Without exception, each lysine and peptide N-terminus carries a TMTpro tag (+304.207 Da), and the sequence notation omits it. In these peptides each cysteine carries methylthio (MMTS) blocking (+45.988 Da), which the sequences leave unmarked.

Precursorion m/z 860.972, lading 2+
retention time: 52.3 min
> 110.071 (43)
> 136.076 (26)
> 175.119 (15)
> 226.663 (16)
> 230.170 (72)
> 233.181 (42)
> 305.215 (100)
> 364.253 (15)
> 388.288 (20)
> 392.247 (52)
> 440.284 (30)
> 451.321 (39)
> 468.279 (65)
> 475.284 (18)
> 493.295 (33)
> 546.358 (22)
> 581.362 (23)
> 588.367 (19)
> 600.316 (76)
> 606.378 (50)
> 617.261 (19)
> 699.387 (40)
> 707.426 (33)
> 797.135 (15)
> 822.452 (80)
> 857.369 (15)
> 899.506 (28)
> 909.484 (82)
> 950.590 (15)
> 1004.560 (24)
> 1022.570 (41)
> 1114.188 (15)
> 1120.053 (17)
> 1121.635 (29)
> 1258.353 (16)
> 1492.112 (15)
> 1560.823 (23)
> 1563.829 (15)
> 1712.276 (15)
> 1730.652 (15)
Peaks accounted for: 305.215 is intact tag | 909.484 is b6 | 822.452 is b5 | 600.316 is y2 | 392.247 is b1 | 606.378 is b3 | 1022.570 is b7 | 699.387 is y3 | 451.321 is y1 | 493.295 is b2 | 707.426 is b4 | 1121.635 is b8 | 899.506 is y5 | 1004.560 is b7-18 | 588.367 is b3-18 | 475.284 is b2-18 | 364.253 is a1
Matches:
- STLTDSLVCK [99%]
Chemical formula: C61[13C]14H131N13[15N]4O23S2; Intensity explained: 57%; Bonds covered: 9 of 9; Protein match: Elongation factor 2 (EEF2, P13639); Location: 33-42; Taxon: Homo sapiens

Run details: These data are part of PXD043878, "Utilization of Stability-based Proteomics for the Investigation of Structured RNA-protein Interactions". Sample: Homo sapiens. Sample conditions: strain: LNCaP; material: nuclear lysate. The digesting enzyme was trypsin. The fragmentation method was HCD, and the measurements were made on Orbitrap Exploris 480.